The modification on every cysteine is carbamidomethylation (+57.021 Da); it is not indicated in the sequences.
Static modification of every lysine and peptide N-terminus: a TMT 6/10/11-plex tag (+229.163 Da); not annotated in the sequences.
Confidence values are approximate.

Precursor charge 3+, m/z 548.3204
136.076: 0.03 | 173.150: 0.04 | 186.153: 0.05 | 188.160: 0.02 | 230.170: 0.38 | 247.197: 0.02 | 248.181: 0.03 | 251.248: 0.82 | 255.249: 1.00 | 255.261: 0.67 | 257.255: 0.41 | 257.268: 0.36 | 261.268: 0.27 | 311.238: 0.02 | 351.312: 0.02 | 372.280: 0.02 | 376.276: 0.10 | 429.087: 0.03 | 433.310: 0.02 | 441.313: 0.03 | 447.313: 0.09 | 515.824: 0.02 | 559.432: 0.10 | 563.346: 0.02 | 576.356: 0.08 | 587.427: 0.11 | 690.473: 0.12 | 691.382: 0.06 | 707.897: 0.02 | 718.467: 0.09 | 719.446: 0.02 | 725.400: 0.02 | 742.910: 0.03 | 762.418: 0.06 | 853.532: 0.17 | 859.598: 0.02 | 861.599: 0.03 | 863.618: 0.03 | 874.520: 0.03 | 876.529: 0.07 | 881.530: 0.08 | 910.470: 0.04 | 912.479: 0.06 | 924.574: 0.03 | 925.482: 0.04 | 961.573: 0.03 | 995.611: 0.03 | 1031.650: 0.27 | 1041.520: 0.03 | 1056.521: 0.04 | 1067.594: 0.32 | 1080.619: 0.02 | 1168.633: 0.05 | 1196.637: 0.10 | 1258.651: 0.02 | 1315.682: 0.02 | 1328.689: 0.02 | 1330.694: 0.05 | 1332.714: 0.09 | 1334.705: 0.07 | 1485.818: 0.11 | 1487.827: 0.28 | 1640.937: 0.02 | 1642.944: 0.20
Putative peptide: KMYADEAK
How sure: firm, 99%
Modifications: only the fixed ones
Elemental formula: C65[13C]12H126N13[15N]3O20S
Calculated monoisotopic mass: 1641.9369 Da
Explained intensity: 29%
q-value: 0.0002
Protein match: Delta(3,5)-Delta(2,4)-dienoyl-CoA isomerase, mitochondrial (A0A3Q2EFD2)
Measured neutral mass: 1641.939 Da
Stretches of unproven order: none
Fragment matches: 136.076 (imm Y); 230.170 (intact tag); 376.276 (y1); 447.313 (y2); 559.432 (a1); 576.356 (y3); 587.427 (b1); 690.473 (a2); 691.382 (y4); 718.467 (b2); 762.418 (y5); 853.532 (a3); 881.530 (b3); 925.482 (y6); 1056.521 (y7); 1067.594 (b5); 1196.637 (b6); 1642.944 (parent)

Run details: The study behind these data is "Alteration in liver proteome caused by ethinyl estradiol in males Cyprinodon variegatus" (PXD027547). Organism of origin: Cyprinodon variegatus. Recorded for this sample: run type: fraction series; material: liver; sex: male; TMT mix: 5 ethinyl estradiol 100 ng/L pools and 5 solvent control (DMSO) pools; time: 7 days exposure. The proteins were cleaved with trypsin. Spectra from LTQ Orbitrap Elite.